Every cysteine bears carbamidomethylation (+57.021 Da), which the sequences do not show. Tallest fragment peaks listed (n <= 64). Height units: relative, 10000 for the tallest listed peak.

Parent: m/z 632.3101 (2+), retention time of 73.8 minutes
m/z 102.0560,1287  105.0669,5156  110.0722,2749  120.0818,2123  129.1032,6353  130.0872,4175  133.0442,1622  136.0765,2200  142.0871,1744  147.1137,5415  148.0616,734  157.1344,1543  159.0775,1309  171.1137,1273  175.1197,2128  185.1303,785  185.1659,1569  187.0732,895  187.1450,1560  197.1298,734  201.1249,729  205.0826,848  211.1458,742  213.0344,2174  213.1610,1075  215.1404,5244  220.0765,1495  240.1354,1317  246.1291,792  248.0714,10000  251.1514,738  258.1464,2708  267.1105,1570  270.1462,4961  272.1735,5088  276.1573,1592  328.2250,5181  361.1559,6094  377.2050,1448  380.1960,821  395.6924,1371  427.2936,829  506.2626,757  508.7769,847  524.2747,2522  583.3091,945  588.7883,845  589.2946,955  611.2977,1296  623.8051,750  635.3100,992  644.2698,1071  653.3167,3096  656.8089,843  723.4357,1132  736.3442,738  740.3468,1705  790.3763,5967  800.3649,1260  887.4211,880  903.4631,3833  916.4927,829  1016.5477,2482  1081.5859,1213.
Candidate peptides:
- SCLLHQ[Deamidated]FTEK [high]
Precursor error: +7.2 ppm | Intensity explained: 57% | From protein: Ras-related protein Rab-14 (RAB14, P61106)
Peak labels: 248.0714 b2 | 129.1032 y1-H2O | 361.1559 b3 | 790.3763 y6 | 147.1137 y1 | 130.0872 y1-NH3 | 903.4631 y7 | 653.3167 y5 | 110.0722 immonium H | 258.1464 y2-H2O | 524.2747 y4 | 1016.5477 y8 | 120.0818 immonium F | 740.3468 b6 | 133.0442 immonium C(cam) | 276.1573 y2 | 267.1105 internal HQ[Deamidated] | 220.0765 a2 | 377.2050 y3 | 395.6924 y6++ | 611.2977 b5 | 102.0560 immonium E | 635.3100 y5-H2O | 589.2946 y9++ isotope | 583.3091 a5 | 887.4211 b7 | 508.7769 y8++ | 588.7883 y9++ | 380.1960 internal LHQ[Deamidated] | 506.2626 y4-H2O | 251.1514 internal LH

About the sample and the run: Source organism: Homo sapiens. Digest: trypsin. The fragments were produced by HCD.